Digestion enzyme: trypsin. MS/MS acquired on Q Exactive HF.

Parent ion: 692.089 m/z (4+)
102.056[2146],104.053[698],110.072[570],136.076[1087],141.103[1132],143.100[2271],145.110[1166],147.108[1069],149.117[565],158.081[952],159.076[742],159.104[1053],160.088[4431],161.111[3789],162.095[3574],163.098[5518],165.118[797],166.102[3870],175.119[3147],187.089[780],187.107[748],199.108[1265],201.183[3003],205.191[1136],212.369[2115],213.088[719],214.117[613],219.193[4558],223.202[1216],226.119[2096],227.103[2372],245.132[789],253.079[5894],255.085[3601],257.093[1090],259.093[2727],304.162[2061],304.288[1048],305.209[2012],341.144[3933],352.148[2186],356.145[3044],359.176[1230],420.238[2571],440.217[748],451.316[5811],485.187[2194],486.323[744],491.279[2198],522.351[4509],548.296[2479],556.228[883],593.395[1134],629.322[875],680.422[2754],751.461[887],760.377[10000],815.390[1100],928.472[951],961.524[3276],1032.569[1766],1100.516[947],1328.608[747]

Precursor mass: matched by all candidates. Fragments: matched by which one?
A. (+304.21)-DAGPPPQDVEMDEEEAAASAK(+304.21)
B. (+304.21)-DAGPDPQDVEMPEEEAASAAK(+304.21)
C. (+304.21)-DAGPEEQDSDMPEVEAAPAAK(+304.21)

Select B ((+304.21)-DAGPDPQDVEMPEEEAASAAK(+304.21)).

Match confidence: 0.99
Explained peaks: 760.377 -> b5, 451.316 -> y1, 522.351 -> y2, 341.144 -> int. DPQ, 356.145 -> int. PEE, 680.422 -> y4, 420.238 -> b1, 548.296 -> b3, 491.279 -> b2, 485.187 -> int. PEEE, 102.056 -> E immonium, 226.119 -> int. AGP, 305.209 -> cleaved tag, 593.395 -> y3, 1100.516 -> b8, 751.461 -> y5, 1328.608 -> b10, 104.053 -> M immonium